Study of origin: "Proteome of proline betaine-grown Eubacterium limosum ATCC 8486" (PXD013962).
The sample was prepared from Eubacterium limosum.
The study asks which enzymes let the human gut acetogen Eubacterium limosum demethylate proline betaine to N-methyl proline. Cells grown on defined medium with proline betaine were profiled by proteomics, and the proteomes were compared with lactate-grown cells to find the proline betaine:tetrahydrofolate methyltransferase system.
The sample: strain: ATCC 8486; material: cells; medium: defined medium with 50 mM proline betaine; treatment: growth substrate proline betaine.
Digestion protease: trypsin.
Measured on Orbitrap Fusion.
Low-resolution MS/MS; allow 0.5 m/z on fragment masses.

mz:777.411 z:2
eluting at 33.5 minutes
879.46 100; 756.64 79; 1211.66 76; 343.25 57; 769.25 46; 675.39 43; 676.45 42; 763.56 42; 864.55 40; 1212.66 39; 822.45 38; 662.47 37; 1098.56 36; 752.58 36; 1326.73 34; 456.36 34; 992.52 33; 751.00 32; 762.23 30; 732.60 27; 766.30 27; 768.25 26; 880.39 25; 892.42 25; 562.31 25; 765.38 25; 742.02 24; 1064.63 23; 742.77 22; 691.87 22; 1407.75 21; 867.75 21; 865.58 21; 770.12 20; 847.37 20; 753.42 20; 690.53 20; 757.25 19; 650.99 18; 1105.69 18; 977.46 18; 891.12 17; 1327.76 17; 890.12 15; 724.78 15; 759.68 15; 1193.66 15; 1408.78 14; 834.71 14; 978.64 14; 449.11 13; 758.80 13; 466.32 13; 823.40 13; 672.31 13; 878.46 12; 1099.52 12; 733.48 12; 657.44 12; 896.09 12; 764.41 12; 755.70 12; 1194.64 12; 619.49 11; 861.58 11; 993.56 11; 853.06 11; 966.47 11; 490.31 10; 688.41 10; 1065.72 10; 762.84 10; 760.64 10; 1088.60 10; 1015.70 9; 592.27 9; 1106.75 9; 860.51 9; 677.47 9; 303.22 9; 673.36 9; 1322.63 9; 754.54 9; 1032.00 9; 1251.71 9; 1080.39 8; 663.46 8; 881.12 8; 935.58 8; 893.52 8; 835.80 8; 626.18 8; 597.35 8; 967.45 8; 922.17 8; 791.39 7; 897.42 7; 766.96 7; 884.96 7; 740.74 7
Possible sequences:
  NIDFSITSGYLPVK: 0.99
Modified residues: none
Molecular formula: C72H112N16O22
Matched intensity: 34%
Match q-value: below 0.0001
Measured neutral mass: 1552.807 Da
Peak labels: y3 or b3 = 343.25, y4 = 456.36, b4 = 490.31, y11-H2O(2+) = 597.35, y5 = 619.49, b6-H2O = 672.31, y6 = 676.45, y6 isotope = 677.47, b6 = 690.53, y7 = 763.56, y7 isotope = 764.41, b7 = 791.39, b8-H2O = 860.51, y8 = 864.55, y8 isotope = 865.58, b8 = 878.46, b9 = 935.58, y9 = 977.46, y9 isotope = 978.64, y10 = 1064.63, y10 isotope = 1065.72, b10 = 1098.56, b10 isotope = 1099.52, b11-H2O or y11-H2O = 1193.66, y11 = 1211.66, y11 isotope = 1212.66, y12 = 1326.73, y12 isotope = 1327.76, b13 = 1407.75, b13 isotope = 1408.78